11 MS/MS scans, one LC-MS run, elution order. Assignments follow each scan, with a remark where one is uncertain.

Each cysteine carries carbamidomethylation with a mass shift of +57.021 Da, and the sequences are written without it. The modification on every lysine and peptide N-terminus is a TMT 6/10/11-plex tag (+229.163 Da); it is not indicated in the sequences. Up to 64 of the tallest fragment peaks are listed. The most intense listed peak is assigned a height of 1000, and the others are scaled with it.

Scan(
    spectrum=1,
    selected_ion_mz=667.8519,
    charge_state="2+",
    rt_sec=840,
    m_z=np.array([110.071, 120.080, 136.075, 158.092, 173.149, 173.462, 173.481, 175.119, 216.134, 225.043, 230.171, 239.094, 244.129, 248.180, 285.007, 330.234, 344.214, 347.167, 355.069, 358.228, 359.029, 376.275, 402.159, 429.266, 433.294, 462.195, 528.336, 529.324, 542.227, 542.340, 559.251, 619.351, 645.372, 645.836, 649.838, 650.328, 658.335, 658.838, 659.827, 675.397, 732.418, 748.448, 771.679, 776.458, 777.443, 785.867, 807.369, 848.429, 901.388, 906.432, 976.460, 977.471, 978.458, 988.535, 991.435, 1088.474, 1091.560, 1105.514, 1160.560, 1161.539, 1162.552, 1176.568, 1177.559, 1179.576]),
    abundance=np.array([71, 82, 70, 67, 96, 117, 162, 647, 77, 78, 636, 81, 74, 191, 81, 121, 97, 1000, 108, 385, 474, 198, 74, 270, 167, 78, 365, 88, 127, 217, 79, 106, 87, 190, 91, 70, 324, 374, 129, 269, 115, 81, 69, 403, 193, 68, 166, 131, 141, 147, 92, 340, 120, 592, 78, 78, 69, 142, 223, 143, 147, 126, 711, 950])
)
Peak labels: 175.12 (y1 +R); 347.17 (y3 +GD); 462.20 (y4 +N(deam)); 559.25 (y5 +P); 807.37 (y7 +FT); 906.43 (y8 +V); 977.47 (y9 +A); 358.23 (b1 +Q); 429.27 (b2 +A); 528.34 (b3 +V); 675.40 (b4 +F); 776.46 (b5 +T); 988.54 (b7 +PN(deam)); 158.09 (y1-NH3); 542.23 (y5-NH3); 330.23 (a1); 658.84 (prec-H2O 2+); 120.08 (F immonium); 230.17 (intact tag)
Possible identities: {"QAVFTPN(deam)GDR": 0.99}
From protein: Ion transport domain-containing protein (CHLRE_10g434600v5, A0A2K3DA34)

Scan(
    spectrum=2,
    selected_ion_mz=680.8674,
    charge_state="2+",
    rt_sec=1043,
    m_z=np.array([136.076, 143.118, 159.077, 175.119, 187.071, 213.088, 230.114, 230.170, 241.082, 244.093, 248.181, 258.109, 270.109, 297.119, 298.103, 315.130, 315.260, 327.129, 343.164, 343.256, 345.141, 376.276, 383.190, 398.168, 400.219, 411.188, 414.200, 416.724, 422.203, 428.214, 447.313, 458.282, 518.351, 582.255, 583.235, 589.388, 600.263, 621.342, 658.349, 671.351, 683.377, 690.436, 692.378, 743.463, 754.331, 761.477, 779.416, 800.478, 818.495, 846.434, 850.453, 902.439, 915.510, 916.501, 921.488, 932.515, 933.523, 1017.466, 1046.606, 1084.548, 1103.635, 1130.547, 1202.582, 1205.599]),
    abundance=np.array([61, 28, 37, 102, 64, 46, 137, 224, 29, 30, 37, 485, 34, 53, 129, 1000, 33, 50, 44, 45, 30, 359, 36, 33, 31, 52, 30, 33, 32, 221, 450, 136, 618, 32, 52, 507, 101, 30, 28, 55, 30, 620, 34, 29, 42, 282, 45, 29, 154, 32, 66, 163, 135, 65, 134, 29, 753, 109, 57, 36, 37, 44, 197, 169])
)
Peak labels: 175.12 (y1 +R); 902.44 (y8); 1017.47 (y9 +D); 343.26 (b1 +L); 458.28 (b2 +D); 621.34 (b3 +Y); 692.38 (b4 +A); 779.42 (b5 +S); 850.45 (b6 +A); 921.49 (b7 +A); 1084.55 (b8 +Y); 422.20 (y3-NH3); 315.26 (a1); 671.35 (prec-H2O 2+); 136.08 (Y immonium); 230.17 (intact tag)
Possible identities: {"LDYASAAYTR at M+1": 0.90}
From protein: Pherophorin domain-containing protein (CHLRE_17g705500v5, A0A2K3CP83)

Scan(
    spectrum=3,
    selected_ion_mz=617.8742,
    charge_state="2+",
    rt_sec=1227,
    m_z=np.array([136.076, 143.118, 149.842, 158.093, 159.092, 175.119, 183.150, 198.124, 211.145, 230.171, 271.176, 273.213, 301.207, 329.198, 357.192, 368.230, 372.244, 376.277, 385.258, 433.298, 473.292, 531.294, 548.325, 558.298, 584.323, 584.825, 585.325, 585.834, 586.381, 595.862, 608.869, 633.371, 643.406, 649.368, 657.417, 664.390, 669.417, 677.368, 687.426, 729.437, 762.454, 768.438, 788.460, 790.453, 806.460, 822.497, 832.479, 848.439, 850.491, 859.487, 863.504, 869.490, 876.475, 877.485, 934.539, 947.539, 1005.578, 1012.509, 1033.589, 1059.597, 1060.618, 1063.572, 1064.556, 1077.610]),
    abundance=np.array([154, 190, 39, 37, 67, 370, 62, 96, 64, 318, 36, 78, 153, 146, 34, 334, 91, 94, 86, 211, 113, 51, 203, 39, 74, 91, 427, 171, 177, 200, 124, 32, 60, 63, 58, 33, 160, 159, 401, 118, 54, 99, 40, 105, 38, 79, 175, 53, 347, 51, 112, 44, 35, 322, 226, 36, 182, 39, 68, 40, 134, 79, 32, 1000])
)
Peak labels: 175.12 (y1 +R); 385.26 (y3 +PL); 548.33 (y4 +Y); 649.37 (y5 +T); 762.45 (y6 +L); 863.50 (y7 +T); 934.54 (y8 +A); 301.21 (b1 +A); 372.24 (b2 +A); 473.29 (b3 +T); 586.38 (b4 +L); 687.43 (b5 +T); 850.49 (b6 +Y); 947.54 (b7 +P); 1060.62 (b8 +L); 158.09 (y1-NH3); 271.18 (y2-NH3); 368.23 (y3-NH3); 531.29 (y4-NH3); 669.42 (b5-H2O); 832.48 (b6-H2O); 273.21 (a1); 822.50 (a6); 608.87 (prec-H2O 2+); 183.15 (PL-CO internal); 211.15 (PL internal); 136.08 (Y immonium); 230.17 (intact tag)
Possible identities: {"AATLTYPLR": 0.99}
Termini: one end was not made by the enzyme

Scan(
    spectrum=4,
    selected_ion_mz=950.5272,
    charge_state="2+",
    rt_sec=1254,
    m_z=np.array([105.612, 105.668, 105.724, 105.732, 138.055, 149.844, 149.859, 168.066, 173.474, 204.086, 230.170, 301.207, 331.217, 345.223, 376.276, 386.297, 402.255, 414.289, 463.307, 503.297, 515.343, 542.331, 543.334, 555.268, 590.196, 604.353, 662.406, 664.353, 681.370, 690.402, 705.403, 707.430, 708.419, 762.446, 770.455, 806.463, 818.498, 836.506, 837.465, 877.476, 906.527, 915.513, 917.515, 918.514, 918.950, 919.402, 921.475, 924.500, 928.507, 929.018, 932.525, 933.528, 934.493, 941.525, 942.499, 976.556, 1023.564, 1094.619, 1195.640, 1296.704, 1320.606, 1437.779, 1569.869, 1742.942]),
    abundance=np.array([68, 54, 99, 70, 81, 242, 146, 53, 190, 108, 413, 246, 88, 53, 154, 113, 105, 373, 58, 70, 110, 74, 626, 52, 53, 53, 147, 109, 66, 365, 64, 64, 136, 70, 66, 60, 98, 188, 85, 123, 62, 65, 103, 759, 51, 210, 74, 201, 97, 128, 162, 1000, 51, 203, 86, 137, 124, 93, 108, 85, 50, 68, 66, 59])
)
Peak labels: 376.28 (y1 +K); 463.31 (y2 +S); 681.37 (y3 +W(diox)); 837.47 (y5 +GV); 924.50 (y6 +S); 1023.56 (y7 +V); 1094.62 (y8 +A); 1195.64 (y9 +T); 1296.70 (y10 +T); 331.22 (b1 +T); 402.26 (b2 +A); 503.30 (b3 +T); 604.35 (b4 +T); 705.40 (b5 +T); 877.48 (b7 +TA); 976.56 (b8 +V); 664.35 (y3-NH3); 762.45 (y4-H2O); 941.53 (prec-H2O 2+); 230.17 (intact tag)
Possible identities: {"TATTTTAVSGVW(diox)SK": 0.90}
From protein: Pherophorin domain-containing protein (CHLRE_09g396100v5, A0A2K3DD77)

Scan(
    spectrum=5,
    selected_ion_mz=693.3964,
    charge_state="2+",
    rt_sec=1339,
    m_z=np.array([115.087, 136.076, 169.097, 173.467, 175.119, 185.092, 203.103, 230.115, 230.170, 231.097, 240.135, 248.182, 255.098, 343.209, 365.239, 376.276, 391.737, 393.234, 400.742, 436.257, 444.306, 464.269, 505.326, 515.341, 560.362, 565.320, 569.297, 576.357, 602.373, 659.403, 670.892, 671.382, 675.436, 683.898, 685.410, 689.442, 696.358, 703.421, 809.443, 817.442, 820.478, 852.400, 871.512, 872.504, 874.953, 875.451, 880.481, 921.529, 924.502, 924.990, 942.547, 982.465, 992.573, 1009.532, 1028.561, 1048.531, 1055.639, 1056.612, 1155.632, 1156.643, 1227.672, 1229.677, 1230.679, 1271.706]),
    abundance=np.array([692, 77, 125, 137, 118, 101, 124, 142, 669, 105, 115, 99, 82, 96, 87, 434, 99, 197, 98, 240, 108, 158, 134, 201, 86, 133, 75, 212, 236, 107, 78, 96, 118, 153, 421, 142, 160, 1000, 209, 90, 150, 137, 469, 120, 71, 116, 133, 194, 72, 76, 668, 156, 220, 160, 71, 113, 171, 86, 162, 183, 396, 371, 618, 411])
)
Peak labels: 376.28 (y1 +K); 505.33 (y2 +E); 576.36 (y3 +A); 689.44 (y4 +L); 820.48 (y5 +M); 921.53 (y6 +T); 992.57 (y7 +A); 393.23 (b1 +Y); 464.27 (b2 +A); 565.32 (b3 +T); 696.36 (b4 +M); 809.44 (b5 +L); 880.48 (b6 +A); 1009.53 (b7 +E); 365.24 (a1); 683.90 (prec-H2O 2+); 136.08 (Y immonium); 230.17 (intact tag)
Possible identities: {"YATMLAEK at M+1": 0.90}
From protein: phosphoenolpyruvate carboxykinase (ATP) (CHLRE_02g141400v5, A8J0N7)

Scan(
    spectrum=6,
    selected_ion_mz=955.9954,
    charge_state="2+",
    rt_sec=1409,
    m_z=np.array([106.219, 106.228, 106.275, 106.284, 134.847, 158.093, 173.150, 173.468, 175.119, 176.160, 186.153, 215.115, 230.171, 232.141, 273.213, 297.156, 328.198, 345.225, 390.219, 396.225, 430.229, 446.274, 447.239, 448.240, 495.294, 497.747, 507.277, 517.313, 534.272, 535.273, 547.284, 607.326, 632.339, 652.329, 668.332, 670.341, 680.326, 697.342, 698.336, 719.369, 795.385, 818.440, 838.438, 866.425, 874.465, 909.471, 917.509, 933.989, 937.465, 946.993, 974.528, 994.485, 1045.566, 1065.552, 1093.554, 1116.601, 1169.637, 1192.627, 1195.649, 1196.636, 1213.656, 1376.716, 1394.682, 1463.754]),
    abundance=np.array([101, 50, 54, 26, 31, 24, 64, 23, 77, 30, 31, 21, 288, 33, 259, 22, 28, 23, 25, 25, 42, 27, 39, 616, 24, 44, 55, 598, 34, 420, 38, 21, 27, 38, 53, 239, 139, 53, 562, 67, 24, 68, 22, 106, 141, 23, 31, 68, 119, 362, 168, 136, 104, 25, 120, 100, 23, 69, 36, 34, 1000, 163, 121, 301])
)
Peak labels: 175.12 (y1 +R); 232.14 (y2 +G); 345.23 (y3 +L); 446.27 (y4 +T); 517.31 (y5 +A); 632.34 (y6 +D); 719.37 (y7 +S); 818.44 (y8 +V); 917.51 (y9 +V); 974.53 (y10 +G); 1045.57 (y11 +A); 1116.60 (y12 +A); 1213.66 (y13 +P); 607.33 (y13 2+); 1376.72 (y14 +Y); 1463.75 (y15 +S); 448.24 (b1 +W(diox)); 535.27 (b2 +S); 698.34 (b3 +Y); 795.39 (b4 +P); 866.43 (b5 +A); 937.47 (b6 +A); 994.49 (b7 +G); 1093.55 (b8 +V); 1192.63 (b9 +V); 1394.68 (b11 +SD); 158.09 (y1-NH3); 215.12 (y2-NH3); 328.20 (y3-NH3); 1195.65 (y13-H2O); 1196.64 (y13-NH3); 680.33 (b3-H2O); 507.28 (a2); 670.34 (a3); 909.47 (a6); 1065.55 (a8); 946.99 (prec-H2O 2+); 297.16 (PAAG internal); 396.23 (PAAGV internal); 495.29 (PAAGVV internal); 230.17 (intact tag)
Possible identities: {"W(diox)SYPAAGVVSDATLGR": 0.90}
From protein: Flagellar associated protein (CHLRE_12g544450v5, A0A2K3D6N5)

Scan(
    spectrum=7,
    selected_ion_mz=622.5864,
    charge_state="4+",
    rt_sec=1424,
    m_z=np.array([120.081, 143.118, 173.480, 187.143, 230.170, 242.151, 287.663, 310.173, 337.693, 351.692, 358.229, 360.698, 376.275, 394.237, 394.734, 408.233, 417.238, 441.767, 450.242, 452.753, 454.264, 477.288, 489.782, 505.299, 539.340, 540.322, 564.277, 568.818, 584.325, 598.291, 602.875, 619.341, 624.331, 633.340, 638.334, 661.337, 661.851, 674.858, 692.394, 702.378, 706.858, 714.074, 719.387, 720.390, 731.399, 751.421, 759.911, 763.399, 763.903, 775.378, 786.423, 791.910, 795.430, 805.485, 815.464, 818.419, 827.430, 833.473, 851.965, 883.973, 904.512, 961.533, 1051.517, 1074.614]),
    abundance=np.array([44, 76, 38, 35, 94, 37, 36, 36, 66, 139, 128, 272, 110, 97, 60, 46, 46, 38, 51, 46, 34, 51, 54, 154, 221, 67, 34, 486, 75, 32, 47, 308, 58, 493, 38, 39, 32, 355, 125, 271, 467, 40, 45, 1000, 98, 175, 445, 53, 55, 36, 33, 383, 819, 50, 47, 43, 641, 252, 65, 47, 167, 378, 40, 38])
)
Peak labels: 376.28 (y1 +K); 539.34 (y2 +Y); 751.42 (y4 +PD); 454.26 (y5 2+ +R); 489.78 (y6 2+ +A); 568.82 (y8 2+ +GT); 633.34 (y9 2+ +E); 706.86 (y10 2+ +M(ox)); 763.40 (y11 2+ +L); 791.91 (y12 2+ +G); 827.43 (y13 2+ +A); 883.97 (y14 2+ +I); 358.23 (b1 +Q); 505.30 (b2 +F); 619.34 (b3 +N); 720.39 (b4 +T); 833.47 (b5 +I); 904.51 (b6 +A); 961.53 (b7 +G); 1074.61 (b8 +L); 624.33 (y9-H2O 2+); 674.86 (y10-CH4SO 2+); 731.40 (y11-CH4SO 2+); 759.91 (y12-CH4SO 2+); 795.43 (y13-CH4SO 2+); 818.42 (y13-H2O 2+); 702.38 (b4-H2O); 815.46 (b5-H2O); 692.39 (a4); 242.15 (IAG internal); 120.08 (F immonium); 230.17 (intact tag); 763.90 (y11 2+ isotope)
Possible identities: {"QFNTIAGLM(ox)EGTARPDYK at M+1": 0.99}

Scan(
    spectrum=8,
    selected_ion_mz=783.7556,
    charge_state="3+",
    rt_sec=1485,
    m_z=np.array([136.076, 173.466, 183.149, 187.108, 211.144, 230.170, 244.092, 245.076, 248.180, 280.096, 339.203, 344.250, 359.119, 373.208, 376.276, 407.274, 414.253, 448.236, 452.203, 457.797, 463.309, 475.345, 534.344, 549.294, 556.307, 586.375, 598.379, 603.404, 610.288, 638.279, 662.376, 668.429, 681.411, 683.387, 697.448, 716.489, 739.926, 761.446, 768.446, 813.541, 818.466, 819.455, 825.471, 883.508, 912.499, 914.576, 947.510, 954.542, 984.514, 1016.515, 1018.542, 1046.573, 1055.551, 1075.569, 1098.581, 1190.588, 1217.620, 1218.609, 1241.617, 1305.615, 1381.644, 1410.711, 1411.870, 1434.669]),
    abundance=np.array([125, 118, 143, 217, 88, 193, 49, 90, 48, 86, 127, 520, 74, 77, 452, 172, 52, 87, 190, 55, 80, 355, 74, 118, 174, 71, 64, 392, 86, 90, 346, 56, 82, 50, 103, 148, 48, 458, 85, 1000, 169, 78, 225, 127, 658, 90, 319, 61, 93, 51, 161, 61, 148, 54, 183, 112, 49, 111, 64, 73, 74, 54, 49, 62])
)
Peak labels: 376.28 (y1 +K); 475.35 (y2 +V); 603.40 (y3 +Q); 716.49 (y4 +L); 813.54 (y5 +P); 407.27 (y5 2+); 457.80 (y6 2+ +T); 549.29 (b3 +TM(ox)A); 662.38 (b4 +L); 761.45 (b5 +V); 818.47 (b6 +G); 947.51 (b7 +E); 1018.54 (b8 +A); 1075.57 (b9 +G); 1190.59 (b10 +D); 1305.62 (b11 +D); 1434.67 (b12 +E); 586.38 (y3-NH3); 414.25 (b2-CH4SO); 598.38 (b4-CH4SO); 697.45 (b5-CH4SO); 883.51 (b7-CH4SO); 954.54 (b8-CH4SO); 1241.62 (b11-CH4SO); 183.15 (PL-CO internal); 211.14 (PL internal); 244.09 (AGD internal); 245.08 (DE internal); 339.20 (PLQ internal); 359.12 (AGDD internal); 230.17 (intact tag)
Possible identities: {"TM(ox)ALVGEAGDDETPLQVK at M+1": 0.99}
From protein: Calcium-transporting ATPase (CHLRE_12g505350v5, A0A2K3D2Z5)

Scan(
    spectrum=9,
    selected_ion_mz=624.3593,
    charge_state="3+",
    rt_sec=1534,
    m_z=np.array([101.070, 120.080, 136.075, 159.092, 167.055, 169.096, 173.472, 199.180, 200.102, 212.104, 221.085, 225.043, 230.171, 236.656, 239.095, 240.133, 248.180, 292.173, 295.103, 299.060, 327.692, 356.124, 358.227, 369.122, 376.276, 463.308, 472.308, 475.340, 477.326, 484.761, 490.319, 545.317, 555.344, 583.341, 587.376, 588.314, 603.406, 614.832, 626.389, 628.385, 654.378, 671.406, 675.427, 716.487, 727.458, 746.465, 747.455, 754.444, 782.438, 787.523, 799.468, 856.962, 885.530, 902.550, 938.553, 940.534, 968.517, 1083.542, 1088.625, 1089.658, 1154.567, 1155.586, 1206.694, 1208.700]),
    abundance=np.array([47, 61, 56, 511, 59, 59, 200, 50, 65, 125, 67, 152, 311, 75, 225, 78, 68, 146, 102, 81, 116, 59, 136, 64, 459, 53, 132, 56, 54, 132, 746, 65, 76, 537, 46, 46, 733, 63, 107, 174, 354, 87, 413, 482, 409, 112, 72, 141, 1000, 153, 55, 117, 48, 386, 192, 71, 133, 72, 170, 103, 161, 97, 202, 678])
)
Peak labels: 376.28 (y1 +K); 490.32 (y2 +N); 603.41 (y3 +L); 716.49 (y4 +L); 787.52 (y5 +A); 358.23 (b2 +AG); 583.34 (b4 +PQ); 1083.54 (b8); 472.31 (y2-H2O); 555.34 (a4); 101.07 (Q immonium); 159.09 (W immonium); 230.17 (intact tag)
Possible identities: {"AGPQEQWGALLNK at M+1": 0.99}
From protein: Flagellar associated protein (CHLRE_12g544450v5, A0A2K3D6N5)

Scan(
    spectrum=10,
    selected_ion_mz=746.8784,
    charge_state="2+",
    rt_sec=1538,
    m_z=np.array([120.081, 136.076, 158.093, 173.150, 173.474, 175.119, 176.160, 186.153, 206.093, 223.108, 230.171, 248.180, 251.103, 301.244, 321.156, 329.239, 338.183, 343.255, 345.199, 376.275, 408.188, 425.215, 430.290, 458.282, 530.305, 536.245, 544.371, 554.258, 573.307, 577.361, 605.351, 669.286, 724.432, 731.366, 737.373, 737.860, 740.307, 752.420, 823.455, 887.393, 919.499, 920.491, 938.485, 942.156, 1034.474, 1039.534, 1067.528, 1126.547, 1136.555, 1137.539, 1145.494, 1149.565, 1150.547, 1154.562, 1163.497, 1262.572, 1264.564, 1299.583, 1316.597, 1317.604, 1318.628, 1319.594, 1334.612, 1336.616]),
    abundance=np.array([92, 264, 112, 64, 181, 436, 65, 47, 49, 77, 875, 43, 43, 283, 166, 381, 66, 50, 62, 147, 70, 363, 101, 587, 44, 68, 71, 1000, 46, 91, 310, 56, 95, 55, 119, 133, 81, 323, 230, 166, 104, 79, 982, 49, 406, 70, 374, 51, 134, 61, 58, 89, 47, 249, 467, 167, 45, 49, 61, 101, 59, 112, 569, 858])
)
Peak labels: 175.12 (y1 +R); 338.18 (y2 +Y); 425.22 (y3 +S); 554.26 (y4 +E); 669.29 (y5 +D); 887.39 (y7 +FA); 1163.50 (y9 +EF); 329.24 (b1 +V); 458.28 (b2 +E); 605.35 (b3 +F); 752.42 (b4 +F); 823.46 (b5 +A); 938.49 (b6 +D); 1067.53 (b7 +E); 1154.56 (b8 +S); 158.09 (y1-NH3); 321.16 (y2-NH3); 408.19 (y3-NH3); 536.25 (y4-H2O); 1145.49 (y9-H2O); 1136.56 (b8-H2O); 301.24 (a1); 430.29 (a2); 577.36 (a3); 1039.53 (a7); 737.37 (prec-H2O 2+); 737.86 (prec-NH3 2+); 223.11 (SY-CO internal); 251.10 (SY internal); 120.08 (F immonium); 136.08 (Y immonium); 230.17 (intact tag)
Possible identities: {"VEFFADESYR at M+1": 0.90}
From protein: Pherophorin domain-containing protein (CHLRE_06g299150v5, A0A2K3DQU3)

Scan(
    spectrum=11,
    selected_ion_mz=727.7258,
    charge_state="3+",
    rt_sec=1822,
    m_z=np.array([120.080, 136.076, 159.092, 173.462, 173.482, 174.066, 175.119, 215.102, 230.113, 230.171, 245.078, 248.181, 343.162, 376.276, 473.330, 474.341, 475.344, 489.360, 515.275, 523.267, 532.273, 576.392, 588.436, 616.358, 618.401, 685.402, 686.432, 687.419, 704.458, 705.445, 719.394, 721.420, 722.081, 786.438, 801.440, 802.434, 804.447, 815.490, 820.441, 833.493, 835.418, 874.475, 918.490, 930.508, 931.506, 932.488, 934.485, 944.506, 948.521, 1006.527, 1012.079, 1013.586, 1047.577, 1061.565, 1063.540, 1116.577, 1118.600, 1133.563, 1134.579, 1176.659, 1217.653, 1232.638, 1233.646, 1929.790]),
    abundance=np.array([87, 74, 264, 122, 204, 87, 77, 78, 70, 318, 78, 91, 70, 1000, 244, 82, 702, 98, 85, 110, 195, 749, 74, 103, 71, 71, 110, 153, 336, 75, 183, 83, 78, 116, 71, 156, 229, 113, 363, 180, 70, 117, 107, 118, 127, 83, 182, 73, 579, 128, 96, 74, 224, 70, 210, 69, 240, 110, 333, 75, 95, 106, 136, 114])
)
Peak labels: 376.28 (y1 +K); 475.34 (y2 +V); 576.39 (y3 +T); 704.46 (y4 +Q); 833.49 (y5 +E); 948.52 (y6 +D); 719.39 (b4); 820.44 (b5 +T); 1006.53 (b6 +W); 1063.54 (b7 +G); 1134.58 (b8 +A); 1233.65 (b9 +V); 687.42 (y4-NH3); 815.49 (y5-H2O); 930.51 (y6-H2O); 802.43 (b5-H2O); 1116.58 (b8-H2O); 215.10 (VD internal); 230.11 (QT internal); 245.08 (DE internal); 343.16 (GAVD internal); 159.09 (W immonium); 230.17 (intact tag); 931.51 (y6-H2O isotope)
Possible identities: {"W(diox)LSATWGAVDEQTVK": 0.75}

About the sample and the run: Species sampled: Chlamydomonas reinhardtii. Recorded for this sample: material: extracellular vesicles from culture medium. Proteolysis was carried out with trypsin. Instrument and fragmentation method: Orbitrap Fusion, HCD.